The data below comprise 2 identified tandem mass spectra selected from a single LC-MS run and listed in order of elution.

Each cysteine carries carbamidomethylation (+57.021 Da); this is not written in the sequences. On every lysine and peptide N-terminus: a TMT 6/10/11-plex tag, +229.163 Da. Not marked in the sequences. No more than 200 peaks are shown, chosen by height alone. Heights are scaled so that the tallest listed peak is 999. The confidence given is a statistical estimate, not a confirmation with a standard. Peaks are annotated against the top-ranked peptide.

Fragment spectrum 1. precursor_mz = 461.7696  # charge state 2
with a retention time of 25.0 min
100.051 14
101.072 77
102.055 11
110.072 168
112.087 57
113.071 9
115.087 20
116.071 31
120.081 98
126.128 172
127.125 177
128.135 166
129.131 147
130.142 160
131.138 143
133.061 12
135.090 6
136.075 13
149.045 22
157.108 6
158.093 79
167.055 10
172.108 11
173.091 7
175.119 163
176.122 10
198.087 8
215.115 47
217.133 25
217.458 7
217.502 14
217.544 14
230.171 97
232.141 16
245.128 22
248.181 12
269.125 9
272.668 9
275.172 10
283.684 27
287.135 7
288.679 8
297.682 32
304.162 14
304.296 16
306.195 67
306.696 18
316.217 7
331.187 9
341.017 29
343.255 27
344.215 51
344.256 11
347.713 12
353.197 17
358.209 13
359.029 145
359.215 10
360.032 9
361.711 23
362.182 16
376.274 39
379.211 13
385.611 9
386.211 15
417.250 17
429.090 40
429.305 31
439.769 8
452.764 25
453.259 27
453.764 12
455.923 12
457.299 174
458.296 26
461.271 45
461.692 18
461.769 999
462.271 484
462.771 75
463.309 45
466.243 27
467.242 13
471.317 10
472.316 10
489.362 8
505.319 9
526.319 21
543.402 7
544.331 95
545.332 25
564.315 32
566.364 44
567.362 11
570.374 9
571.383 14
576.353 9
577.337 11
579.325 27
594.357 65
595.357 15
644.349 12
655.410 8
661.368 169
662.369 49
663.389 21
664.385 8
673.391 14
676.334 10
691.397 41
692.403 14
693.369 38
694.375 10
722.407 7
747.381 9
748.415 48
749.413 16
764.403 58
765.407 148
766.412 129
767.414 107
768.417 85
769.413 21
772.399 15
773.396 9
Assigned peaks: 175.119 [y1 +R], 232.141 [y2 +G], 379.211 [y3 +F], 466.243 [y4 +S], 579.325 [y5 +I], 344.215 [b2 +GG], 457.299 [b3 +I], 544.331 [b4 +S], 691.397 [b5 +F], 748.415 [b6 +G], 157.108 [y1-H2O], 158.093 [y1-NH3], 215.115 [y2-NH3], 362.182 [y3-NH3], 526.319 [b4-H2O], 673.391 [b5-H2O], 316.217 [a2], 429.305 [a3], 452.764 [prec-H2O++], 453.259 [prec-NH3++], 461.769 [prec++], 112.087 [immonium R-NH3], 120.081 [immonium F], 230.171 [tag ion], 126.128 [reporter], 127.125 [reporter], 128.135 [reporter], 129.131 [reporter], 130.142 [reporter], 131.138 [reporter], 176.122 [y1 M+1], 453.764 [prec-NH3++ M+1], 462.271 [prec++ M+1], 462.771 [prec++ M+2], 467.242 [y4 M+1], 545.332 [b4 M+1], 692.403 [b5 M+1], 749.413 [b6 M+1]
Sequence: GGISFGR
Confidence: 99%
Molecular formula: C38[13C]4H68N11[15N]O11
Theoretical neutral mass: 921.5235 Da

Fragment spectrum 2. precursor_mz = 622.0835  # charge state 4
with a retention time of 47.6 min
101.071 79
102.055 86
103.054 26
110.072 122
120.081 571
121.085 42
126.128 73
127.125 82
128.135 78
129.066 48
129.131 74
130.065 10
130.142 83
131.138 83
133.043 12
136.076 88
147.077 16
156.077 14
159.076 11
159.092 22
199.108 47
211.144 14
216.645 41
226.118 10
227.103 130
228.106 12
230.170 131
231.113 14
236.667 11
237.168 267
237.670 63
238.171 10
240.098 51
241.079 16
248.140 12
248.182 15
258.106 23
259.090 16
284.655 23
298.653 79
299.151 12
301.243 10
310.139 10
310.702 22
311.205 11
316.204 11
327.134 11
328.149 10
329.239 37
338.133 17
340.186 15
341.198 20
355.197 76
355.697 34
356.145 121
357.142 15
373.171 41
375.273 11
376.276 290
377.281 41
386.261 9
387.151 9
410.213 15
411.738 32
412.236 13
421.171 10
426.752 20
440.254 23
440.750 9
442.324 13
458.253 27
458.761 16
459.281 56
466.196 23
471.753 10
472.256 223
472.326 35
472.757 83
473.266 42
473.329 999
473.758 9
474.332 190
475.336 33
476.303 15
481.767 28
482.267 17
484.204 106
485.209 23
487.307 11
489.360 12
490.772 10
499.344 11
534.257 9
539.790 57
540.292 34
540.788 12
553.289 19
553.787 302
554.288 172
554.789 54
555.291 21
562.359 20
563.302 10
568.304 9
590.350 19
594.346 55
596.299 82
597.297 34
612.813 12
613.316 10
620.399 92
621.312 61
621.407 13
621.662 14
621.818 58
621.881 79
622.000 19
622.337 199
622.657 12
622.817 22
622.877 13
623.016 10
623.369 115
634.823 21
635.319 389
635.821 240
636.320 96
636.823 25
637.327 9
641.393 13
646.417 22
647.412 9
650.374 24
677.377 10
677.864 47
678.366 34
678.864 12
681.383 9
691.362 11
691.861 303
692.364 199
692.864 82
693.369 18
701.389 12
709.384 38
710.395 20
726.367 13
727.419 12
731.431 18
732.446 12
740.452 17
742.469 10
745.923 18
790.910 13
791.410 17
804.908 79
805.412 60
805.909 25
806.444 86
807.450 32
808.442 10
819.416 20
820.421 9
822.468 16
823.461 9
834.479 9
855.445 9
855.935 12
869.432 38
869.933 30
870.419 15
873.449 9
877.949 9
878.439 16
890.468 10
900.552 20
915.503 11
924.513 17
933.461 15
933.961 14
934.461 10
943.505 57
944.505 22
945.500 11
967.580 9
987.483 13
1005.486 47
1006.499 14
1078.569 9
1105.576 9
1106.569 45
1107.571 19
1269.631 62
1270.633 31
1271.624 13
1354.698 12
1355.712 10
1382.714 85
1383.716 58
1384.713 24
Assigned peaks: 376.276 [y1 +K], 473.329 [y2 +P], 237.168 [y2++], 620.399 [y3 +F], 310.702 [y3++], 329.239 [b1 +V], 442.324 [b2 +L], 499.344 [b3 +G], 646.417 [b4 +F], 806.444 [b5 +C], 943.505 [b6 +H], 472.256 [b6++], 1106.569 [b7 +Y], 553.787 [b7++], 1269.631 [b8 +Y], 635.319 [b8++], 1382.714 [b9 +L], 691.861 [b9++], 804.908 [b11++ +PE], 869.432 [b12++ +E], 933.461 [b13++ +Q], 731.431 [y4-NH3], 301.243 [a1], 915.503 [a6], 1078.569 [a7], 199.108 [int PE-CO], 211.144 [int LP], 227.103 [int PE], 240.098 [int EQ-H2O], 258.106 [int EQ], 259.090 [int EE], 327.134 [int YY], 338.133 [int PEE-H2O], 340.186 [int LPE], 356.145 [int PEE], 387.151 [int EEQ], 484.204 [int PEEQ], 101.071 [immonium Q], 102.055 [immonium E], 110.072 [immonium H], 120.081 [immonium F], 133.043 [immonium C(cam)], 136.076 [immonium Y], 230.170 [tag ion], 126.128 [reporter], 127.125 [reporter], 128.135 [reporter], 129.131 [reporter], 130.142 [reporter], 131.138 [reporter], 121.085 [immonium F M+1], 228.106 [int PE M+1], 237.670 [y2++ M+1], 238.171 [y2++ M+2], 311.205 [y3++ M+1], 377.281 [y1 M+1], 472.757 [b6++ M+1], 474.332 [y2 M+1], 475.336 [y2 M+2], 485.209 [int PEEQ M+1], 554.288 [b7++ M+1], 554.789 [b7++ M+2], 555.291 [b7++ M+3], 621.407 [y3 M+1], 635.821 [b8++ M+1], 636.320 [b8++ M+2], 636.823 [b8++ M+3], 692.364 [b9++ M+1], 692.864 [b9++ M+2], 693.369 [b9++ M+3], 805.412 [b11++ M+1], 805.909 [b11++ M+2], 807.450 [b5 M+1], 869.933 [b12++ M+1], 933.961 [b13++ M+1], 934.461 [b13++ M+2], 944.505 [b6 M+1], 945.500 [b6 M+2], 1107.571 [b7 M+1], 1270.633 [b8 M+1], 1383.716 [b9 M+1], 1384.713 [b9 M+2]
Sequence: VLGFCHYYLPEEQFPK
Confidence: 99%
Molecular formula: C113[13C]8H175N23[15N]2O29S
Theoretical neutral mass: 2484.2917 Da

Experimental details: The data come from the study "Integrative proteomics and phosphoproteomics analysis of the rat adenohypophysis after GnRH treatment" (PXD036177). Sample source (organism): Rattus norvegicus. Experimental condition: material: adenohypophysis; multiplexed conditions: negative control and GnRH (gonadorelin) treated. The sample was digested using trypsin. Which instrument and fragmentation? Q Exactive HF and HCD.